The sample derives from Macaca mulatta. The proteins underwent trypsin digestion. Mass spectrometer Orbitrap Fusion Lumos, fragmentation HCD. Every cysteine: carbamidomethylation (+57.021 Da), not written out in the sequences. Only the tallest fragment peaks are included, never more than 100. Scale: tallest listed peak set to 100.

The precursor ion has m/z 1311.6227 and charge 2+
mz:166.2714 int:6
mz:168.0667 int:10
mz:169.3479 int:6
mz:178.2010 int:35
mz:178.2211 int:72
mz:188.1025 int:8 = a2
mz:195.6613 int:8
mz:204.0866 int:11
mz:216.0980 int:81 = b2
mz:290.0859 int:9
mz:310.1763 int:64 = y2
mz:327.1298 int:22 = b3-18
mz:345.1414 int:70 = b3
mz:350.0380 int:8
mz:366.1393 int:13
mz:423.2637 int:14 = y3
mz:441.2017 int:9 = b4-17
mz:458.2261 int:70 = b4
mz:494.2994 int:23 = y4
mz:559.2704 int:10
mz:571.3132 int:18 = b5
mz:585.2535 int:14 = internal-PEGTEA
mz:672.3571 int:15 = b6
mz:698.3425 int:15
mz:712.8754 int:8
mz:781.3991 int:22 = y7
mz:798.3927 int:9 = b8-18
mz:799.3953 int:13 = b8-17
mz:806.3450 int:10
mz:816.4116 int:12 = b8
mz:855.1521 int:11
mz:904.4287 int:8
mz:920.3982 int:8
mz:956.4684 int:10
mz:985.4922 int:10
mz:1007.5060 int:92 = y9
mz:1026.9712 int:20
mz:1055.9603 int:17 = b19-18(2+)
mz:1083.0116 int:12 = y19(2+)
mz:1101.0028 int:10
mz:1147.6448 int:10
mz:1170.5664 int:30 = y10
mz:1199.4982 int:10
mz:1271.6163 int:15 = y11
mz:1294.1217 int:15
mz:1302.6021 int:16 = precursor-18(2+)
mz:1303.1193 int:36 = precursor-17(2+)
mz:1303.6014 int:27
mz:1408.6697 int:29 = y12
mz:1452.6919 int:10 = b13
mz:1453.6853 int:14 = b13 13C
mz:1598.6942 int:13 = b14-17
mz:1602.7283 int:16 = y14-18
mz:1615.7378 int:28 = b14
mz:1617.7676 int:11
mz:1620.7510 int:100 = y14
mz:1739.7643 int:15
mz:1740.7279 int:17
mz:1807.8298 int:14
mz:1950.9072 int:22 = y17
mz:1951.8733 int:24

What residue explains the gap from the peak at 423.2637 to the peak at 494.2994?
A residue mass of 71.0371, that of alanine (A), matches the observed gap of 71.0357.

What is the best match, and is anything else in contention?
{"NTEILTGSWPDHTYPEGTEAIYK": 0.99}

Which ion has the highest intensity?
m/z 1620.7510 = y14; the last 14 residues (PDHTYPEGTEAIYK), charge 1+.

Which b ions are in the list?
b2, b3, b4, b5, b6, b8, b13 and b14.